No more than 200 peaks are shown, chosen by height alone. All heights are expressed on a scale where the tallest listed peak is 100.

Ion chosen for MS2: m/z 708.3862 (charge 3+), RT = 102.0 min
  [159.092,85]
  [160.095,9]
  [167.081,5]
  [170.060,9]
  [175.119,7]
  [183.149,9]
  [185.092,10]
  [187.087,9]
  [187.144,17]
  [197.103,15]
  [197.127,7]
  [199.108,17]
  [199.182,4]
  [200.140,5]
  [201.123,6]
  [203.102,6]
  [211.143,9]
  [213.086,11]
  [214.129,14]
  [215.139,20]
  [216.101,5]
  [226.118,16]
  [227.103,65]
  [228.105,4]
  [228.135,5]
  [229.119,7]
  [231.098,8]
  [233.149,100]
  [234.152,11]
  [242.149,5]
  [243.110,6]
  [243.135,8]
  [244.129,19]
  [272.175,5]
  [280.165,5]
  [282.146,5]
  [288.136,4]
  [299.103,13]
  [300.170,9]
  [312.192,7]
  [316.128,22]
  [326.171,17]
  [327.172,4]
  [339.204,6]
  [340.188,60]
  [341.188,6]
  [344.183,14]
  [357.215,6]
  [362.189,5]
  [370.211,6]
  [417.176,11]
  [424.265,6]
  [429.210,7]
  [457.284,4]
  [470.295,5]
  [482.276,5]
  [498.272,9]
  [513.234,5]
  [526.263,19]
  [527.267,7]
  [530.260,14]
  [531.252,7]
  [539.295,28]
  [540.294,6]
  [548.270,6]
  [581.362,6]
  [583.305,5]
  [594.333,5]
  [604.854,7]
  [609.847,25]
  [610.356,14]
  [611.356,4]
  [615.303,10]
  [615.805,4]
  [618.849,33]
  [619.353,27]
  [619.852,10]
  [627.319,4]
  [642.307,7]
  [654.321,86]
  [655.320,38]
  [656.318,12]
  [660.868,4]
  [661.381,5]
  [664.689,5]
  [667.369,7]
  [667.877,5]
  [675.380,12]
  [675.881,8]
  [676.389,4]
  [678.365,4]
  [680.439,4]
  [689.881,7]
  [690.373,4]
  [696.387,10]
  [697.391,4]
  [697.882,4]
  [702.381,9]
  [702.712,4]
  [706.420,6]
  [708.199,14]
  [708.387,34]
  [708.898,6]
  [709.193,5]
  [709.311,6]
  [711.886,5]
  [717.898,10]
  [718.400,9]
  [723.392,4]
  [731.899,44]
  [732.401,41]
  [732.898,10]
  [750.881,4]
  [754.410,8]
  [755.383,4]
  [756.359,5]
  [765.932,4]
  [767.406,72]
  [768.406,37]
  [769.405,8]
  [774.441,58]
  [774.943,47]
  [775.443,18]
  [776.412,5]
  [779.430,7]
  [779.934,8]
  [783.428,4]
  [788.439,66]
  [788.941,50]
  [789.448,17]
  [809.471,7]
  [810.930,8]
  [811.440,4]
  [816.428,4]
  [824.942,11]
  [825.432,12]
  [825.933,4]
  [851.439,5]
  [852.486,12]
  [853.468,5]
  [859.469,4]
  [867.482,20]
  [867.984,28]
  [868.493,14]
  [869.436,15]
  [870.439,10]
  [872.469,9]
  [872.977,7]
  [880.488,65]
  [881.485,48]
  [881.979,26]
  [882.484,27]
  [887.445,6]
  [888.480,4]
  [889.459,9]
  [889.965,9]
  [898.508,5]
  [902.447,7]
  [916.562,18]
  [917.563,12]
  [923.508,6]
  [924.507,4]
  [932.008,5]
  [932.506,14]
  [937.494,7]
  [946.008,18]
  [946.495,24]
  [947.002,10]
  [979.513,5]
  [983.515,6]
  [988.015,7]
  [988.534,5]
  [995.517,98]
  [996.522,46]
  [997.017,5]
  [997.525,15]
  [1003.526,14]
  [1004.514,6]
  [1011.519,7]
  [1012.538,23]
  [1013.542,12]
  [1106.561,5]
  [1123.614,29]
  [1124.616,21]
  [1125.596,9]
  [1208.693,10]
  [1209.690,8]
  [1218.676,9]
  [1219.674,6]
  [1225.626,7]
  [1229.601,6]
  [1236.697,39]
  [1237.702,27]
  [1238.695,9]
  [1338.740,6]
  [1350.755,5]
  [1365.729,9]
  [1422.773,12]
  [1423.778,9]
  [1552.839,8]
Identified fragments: y2 (233.149); b9 (995.517); b6 (654.321); W immonium (159.092); b7 (767.406); b14^2+ (788.439); internal PE (227.103); b8 (880.488); internal LPE (340.188); b14^2+ iso1 (788.941); b8 iso1 (881.485); b9 iso1 (996.522); b13^2+ (731.899); b13^2+ iso1 (732.401); b11 (1236.697); b6 iso1 (655.320); b7 iso1 (768.406); precursor^3+ (708.387); b11^2+ (618.849); b10 (1123.614); b5 (539.295); b8 iso2 (882.484); b11 iso1 (1237.702); b11^2+ iso1 (619.353); b11-H2O^2+ (609.847); y16-H2O^2+ (946.495); internal WE (316.128); b10 iso1 (1124.616); y2-H2O (215.139); internal PEIW (526.263); internal DK (244.129); b16^2+ (946.008); b14^2+ iso2 (789.448); internal PE-CO (199.108); internal PLD (326.171); b9 iso2 (997.525); b2-NH3 (197.103); y7-H2O (869.436); y4-H2O (530.260); b2 (214.129); y3-H2O (344.183); b6 iso2 (656.318); internal ET-H2O (213.086); y2 iso1 (234.152); internal WET (417.176); a11 (1208.693); b13^2+ iso2 (732.898); y7-H2O iso1 (870.439); b11^2+ iso2 (619.852); y16-H2O^2+ iso1 (947.002); W immonium iso1 (160.095); b11 iso2 (1238.695); internal IW (300.170); b11-H2O (1218.676); internal PL (211.143); b15-H2O^2+ (872.469); internal PL-CO (183.149); precursor-H2O^3+ (702.381); internal ET (231.098); b7 iso2 (769.405); a11 iso1 (1209.690); internal EI (243.135); b14-NH3^2+ (779.934); b16-NH3^2+ (937.494); b12^2+ (667.369); b17-NH3^2+ (988.015); internal EIW (429.210); b15-H2O^2+ iso1 (872.977); internal LD (229.119); b14-H2O^2+ (779.430); internal PEIW iso1 (527.267); b5 iso1 (540.294); internal LPE iso1 (341.188); internal IDK (357.215); b4 (424.265); y4 (548.270); y7 (887.445); internal LD-CO (201.123); b11-H2O iso1 (1219.674); internal ET-CO (203.102); y11-H2O (1338.740); internal IIDK (470.295); internal PEIWET (756.359); b12^2+ iso1 (667.877); internal IW-CO (272.175); y3 (362.189); b13-NH3^2+ (723.392); precursor-H2O^3+ iso1 (702.712); internal PLD iso1 (327.172); internal WE-CO (288.136); internal PE iso1 (228.105)
Proposed sequence: GRPLDDIIDKLPEIWETL (prob. 99%)
Modified residues: none
Theoretical neutral mass: 2122.1310 Da
Mass error: +2.7 ppm
Intensity explained: 67%
Cleavages seen: 14 of 17
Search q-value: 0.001
Source protein: Proteasome adapter and scaffold protein ECM29 (ECPAS, Q5VYK3)
Residues: 1192-1209
Protein's organism: Homo sapiens
Neutral mass: 2122.137 Da
Cleavage: one end was not made by the enzyme
Residues the ladder does not order: G1-R2, P3-L4, T17-L18

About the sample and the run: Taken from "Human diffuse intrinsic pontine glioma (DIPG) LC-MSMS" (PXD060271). Sample species: Homo sapiens. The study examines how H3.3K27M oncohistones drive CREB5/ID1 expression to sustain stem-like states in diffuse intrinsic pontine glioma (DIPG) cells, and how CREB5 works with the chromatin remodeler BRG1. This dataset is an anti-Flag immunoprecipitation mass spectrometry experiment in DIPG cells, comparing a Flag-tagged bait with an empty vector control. Recorded for this sample: material: cells; extract: anti-Flag immunoprecipitation. The enzyme used for digestion was trypsin. Spectra were acquired by HCD fragmentation; the instrument was Q Exactive HF.